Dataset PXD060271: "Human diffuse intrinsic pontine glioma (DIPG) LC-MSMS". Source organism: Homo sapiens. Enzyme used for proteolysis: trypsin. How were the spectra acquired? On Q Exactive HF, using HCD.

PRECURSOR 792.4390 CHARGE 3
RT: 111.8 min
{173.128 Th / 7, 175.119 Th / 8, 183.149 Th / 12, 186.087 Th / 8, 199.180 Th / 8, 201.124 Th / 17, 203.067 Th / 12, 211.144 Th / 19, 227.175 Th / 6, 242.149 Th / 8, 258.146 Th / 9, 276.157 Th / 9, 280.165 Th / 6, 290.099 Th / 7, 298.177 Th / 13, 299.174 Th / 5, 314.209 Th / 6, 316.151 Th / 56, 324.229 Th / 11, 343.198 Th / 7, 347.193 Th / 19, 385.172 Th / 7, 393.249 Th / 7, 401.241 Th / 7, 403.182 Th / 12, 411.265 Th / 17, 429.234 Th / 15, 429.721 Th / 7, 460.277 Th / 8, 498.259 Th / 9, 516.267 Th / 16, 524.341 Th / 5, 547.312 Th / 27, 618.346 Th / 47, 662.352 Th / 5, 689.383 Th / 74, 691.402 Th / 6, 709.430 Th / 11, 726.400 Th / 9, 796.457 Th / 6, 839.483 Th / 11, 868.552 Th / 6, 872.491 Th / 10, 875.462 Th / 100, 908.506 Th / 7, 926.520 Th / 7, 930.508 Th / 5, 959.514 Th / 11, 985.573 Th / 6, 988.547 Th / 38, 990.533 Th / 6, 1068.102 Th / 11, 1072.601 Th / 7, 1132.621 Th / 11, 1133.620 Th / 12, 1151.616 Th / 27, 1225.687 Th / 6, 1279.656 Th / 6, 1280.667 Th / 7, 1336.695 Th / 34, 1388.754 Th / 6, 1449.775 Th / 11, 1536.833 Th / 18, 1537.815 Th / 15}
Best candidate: SDLLSPLLSLGQYLWAASLAEK (0.99)
Modifications: none; Formula: C110H175N25O33; Theoretical neutral mass: 2374.2784 Da; Protein's organism: Homo sapiens
Peak labels:
{173.128 Th / 7 "internal LS-CO", 175.119 Th / 8 "n/a", 183.149 Th / 12 "internal PL-CO", 186.087 Th / 8 "internal GQ", 199.180 Th / 8 "internal LL-CO", 201.124 Th / 17 "internal LS", 203.067 Th / 12 "b2", 211.144 Th / 19 "internal PL", 227.175 Th / 6 "internal LL", 242.149 Th / 8 "n/a", 258.146 Th / 9 "y2-H2O", 276.157 Th / 9 "y2", 280.165 Th / 6 "internal LSP-H2O", 290.099 Th / 7 "n/a", 298.177 Th / 13 "internal LSP", 299.174 Th / 5 "internal LGQ", 314.209 Th / 6 "internal LLS", 316.151 Th / 56 "b3", 324.229 Th / 11 "internal PLL", 343.198 Th / 7 "internal AASL", 347.193 Th / 19 "y3", 385.172 Th / 7 "n/a", 393.249 Th / 7 "n/a", 401.241 Th / 7 "a4", 403.182 Th / 12 "n/a", 411.265 Th / 17 "n/a", 429.234 Th / 15 "b4", 429.721 Th / 7 "y8-NH3^2", 460.277 Th / 8 "y4", 498.259 Th / 9 "b5-H2O", 516.267 Th / 16 "b5", 524.341 Th / 5 "internal PLLSL", 547.312 Th / 27 "y5", 618.346 Th / 47 "y6", 662.352 Th / 5 "n/a", 689.383 Th / 74 "y7", 691.402 Th / 6 "n/a", 709.430 Th / 11 "n/a", 726.400 Th / 9 "b7", 796.457 Th / 6 "n/a", 839.483 Th / 11 "b8", 868.552 Th / 6 "n/a", 872.491 Th / 10 "n/a", 875.462 Th / 100 "y8", 908.506 Th / 7 "b9-H2O", 926.520 Th / 7 "b9", 930.508 Th / 5 "y17^2", 959.514 Th / 11 "n/a", 985.573 Th / 6 "n/a", 988.547 Th / 38 "y9", 990.533 Th / 6 "n/a", 1068.102 Th / 11 "n/a", 1072.601 Th / 7 "n/a", 1132.621 Th / 11 "n/a", 1133.620 Th / 12 "n/a", 1151.616 Th / 27 "y10", 1225.687 Th / 6 "n/a", 1279.656 Th / 6 "y11", 1280.667 Th / 7 "y11 iso1", 1336.695 Th / 34 "y12", 1388.754 Th / 6 "n/a", 1449.775 Th / 11 "y13", 1536.833 Th / 18 "n/a", 1537.815 Th / 15 "n/a"}